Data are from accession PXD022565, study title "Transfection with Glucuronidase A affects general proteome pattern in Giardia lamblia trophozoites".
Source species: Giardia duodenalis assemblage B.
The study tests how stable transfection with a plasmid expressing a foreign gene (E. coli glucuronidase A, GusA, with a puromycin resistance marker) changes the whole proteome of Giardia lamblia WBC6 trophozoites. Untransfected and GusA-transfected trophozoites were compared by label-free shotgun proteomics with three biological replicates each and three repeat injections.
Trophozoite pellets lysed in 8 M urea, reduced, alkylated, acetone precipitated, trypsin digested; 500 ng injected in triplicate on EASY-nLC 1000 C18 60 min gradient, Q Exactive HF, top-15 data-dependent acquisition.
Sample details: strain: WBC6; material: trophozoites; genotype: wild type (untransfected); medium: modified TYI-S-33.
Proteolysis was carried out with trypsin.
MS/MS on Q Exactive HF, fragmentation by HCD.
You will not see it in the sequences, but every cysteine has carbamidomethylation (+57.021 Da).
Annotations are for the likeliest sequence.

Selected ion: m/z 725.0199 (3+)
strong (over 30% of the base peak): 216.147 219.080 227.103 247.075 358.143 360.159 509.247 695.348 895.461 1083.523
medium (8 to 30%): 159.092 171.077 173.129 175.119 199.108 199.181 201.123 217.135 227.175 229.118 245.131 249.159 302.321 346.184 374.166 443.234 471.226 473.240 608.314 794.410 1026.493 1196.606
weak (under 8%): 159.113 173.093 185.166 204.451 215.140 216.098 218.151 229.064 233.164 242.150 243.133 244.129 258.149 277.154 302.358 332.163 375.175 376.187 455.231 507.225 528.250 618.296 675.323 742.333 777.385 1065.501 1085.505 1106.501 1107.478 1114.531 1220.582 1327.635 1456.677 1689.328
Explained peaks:
y1 175.12
y3 346.18
y4 509.25
y5 608.31
y6 695.35
y7 794.41
y8 895.46
y9 1026.49
y10 1083.52
y11 1196.61
y12 1327.64
y13 1456.68
y14++ 777.39
b2 247.08
b3 360.16
b4 473.24
y10-H2O 1065.50
b2-H2O 229.06
b4-H2O 455.23
a2 219.08
a3 332.16
internal TV-CO 173.13
internal PE-CO 199.11
internal II-CO 199.18
internal TV 201.12
internal MI-CO 217.14
internal PE 227.10
internal II 227.18
internal MI 245.13
internal PEM 358.14
internal PEMI 471.23
internal PEMIG 528.25
Best hit: DMIIFPEMIGMTVSVYNGR
Match confidence: 99%
Chemical formula: C96H153N23O28S3
Theoretical neutral mass: 2172.0418 Da
Bonds covered: 16 of 18
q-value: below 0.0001
Residues the ladder does not order: D1-M2, N17-G18